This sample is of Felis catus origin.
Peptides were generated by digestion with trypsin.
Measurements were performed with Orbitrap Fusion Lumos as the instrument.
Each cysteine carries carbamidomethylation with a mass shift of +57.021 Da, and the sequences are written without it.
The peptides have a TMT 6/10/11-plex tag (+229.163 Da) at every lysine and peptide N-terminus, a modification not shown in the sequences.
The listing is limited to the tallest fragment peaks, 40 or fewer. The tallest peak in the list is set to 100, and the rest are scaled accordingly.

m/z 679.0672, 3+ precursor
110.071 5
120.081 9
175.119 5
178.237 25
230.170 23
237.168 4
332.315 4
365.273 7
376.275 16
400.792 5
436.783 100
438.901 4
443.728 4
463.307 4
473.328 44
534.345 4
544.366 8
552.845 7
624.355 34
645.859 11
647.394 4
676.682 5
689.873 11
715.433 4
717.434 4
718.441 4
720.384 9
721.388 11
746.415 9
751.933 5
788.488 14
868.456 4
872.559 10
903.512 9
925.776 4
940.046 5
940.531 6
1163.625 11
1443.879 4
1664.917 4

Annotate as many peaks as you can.
376.28 [y1 +K] | 473.33 [y2 +P] | 237.17 [y2++] | 544.37 [y3 +A] | 788.49 [y5 +ML] | 903.51 [y6 +N(+0.98)] | 1163.63 [y8 +PY] | 872.56 [b4] | 436.78 [b4++] | 624.36 [b7++ +PYN(+0.98)] | 689.87 [b8++ +M] | 746.42 [b9++ +L] | 230.17 [tag ion]

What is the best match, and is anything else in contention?
KGLDPYN(+0.98)MLAPK
How sure: 0.99
Also possible: n/a

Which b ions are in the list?
b4, b7, b8 and b9.

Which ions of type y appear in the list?
y1, y2, y3, y5, y6 and y8.

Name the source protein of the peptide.
Cytochrome c oxidase subunit 5B, mitochondrial (COX5B, A0ABI7XUB4), residues 57 to 68.

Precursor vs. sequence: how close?
Calculated m/z: 679.0670; error: +0.3 ppm.